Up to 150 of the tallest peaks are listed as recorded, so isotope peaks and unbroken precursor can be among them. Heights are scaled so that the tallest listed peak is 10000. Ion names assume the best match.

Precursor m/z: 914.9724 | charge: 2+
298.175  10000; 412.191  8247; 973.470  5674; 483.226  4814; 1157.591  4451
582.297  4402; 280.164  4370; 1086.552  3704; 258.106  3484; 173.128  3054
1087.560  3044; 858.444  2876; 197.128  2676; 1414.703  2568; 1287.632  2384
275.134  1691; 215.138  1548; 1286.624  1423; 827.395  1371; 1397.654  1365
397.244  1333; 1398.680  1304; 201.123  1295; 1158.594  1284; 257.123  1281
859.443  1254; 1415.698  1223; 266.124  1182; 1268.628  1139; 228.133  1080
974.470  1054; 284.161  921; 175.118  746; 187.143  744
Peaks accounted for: 173.13 internal-TV-CO, 187.14 a2, 197.13 b2-H2O, 201.12 internal-TV, 215.14 b2, 228.13 internal-VQ, 257.12 y2-H2O, 258.11 y2-NH3, 266.12 internal-HQ, 275.13 y2, 298.18 b3-H2O, 397.24 b4-H2O, 412.19 y3, 483.23 y4, 582.30 y5, 858.44 y7, 859.44 y7 13C, 973.47 y8, 974.47 y8 13C, 1086.55 y9, 1087.56 y9 13C, 1157.59 y10, 1158.59 y10 13C, 1268.63 y11-H2O, 1286.62 y11, 1397.65 y12-NH3, 1414.70 y12, 1415.70 y12 13C
Interpretation: ITTVQEAIDYIVAHQQ (0.99)
Molecular formula: C81H129N21O27
Monoisotopic mass: 1827.9367 Da
Precursor mass error: -3.5 ppm
Matched intensity: 88%
Bonds covered: 11 of 15
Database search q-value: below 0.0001
Source protein: Acyl carrier protein 1 (acpP1, O54439)
Taxon: Pseudomonas aeruginosa
Measured neutral mass: 1827.930 Da

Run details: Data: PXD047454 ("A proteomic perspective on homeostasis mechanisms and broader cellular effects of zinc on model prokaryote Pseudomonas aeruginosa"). Sample species: Pseudomonas aeruginosa PAO1. The sample: material: cells; medium: M9 minimal medium; time: 16 h (mid-log phase). Proteolytic enzyme: trypsin. Instrument used: Q Exactive.